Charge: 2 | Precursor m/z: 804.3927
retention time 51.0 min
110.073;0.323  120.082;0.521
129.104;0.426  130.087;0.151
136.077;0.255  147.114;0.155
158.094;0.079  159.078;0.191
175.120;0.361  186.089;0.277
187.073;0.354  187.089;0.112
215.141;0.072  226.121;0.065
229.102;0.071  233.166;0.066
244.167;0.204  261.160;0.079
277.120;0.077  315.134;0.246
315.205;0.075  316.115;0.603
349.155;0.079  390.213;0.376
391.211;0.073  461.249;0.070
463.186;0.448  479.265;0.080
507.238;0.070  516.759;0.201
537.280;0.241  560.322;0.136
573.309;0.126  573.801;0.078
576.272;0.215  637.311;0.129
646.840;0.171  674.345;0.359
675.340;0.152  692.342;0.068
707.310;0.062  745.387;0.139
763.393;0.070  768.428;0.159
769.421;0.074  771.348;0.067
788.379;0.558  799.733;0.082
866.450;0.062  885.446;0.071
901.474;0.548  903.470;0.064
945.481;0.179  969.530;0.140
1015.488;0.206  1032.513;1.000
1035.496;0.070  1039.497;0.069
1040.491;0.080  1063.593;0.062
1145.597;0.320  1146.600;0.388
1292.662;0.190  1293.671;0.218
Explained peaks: 175.120 -> y1 | 390.213 -> y3 | 537.280 -> y4 | 674.345 -> y5 | 788.379 -> y6 | 901.474 -> y7 | 1032.513 -> y8 | 516.759 -> y8^2+ | 1145.597 -> y9 | 573.309 -> y9^2+ | 1292.662 -> y10 | 646.840 -> y10^2+ | 187.073 -> b2 | 316.115 -> b3 | 463.186 -> b4 | 576.272 -> b5 | 707.310 -> b6 | 158.094 -> y1-NH3 | 771.348 -> y6-NH3 | 1015.488 -> y8-NH3 | 159.078 -> a2 | 233.166 -> FI-CO internal | 261.160 -> FI internal | 277.120 -> EF internal | 110.073 -> immonium H | 120.082 -> immonium F | 1146.600 -> y9 M+1 | 1293.671 -> y10 M+1
Proposed peptide: N[Deamidated]AEFIMLNHFSQR, probability 0.99
Chemical formula: C71H106N20O21S
Calculated monoisotopic mass: 1606.7562 Da
Backbone bonds with an ion: 10 of 12
Species: Homo sapiens
Observed mass: 1606.771 Da
Stretches of unproven order: N1-A2, S11-Q12

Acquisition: The biological source of the sample is Homo sapiens. Fragmentation = HCD.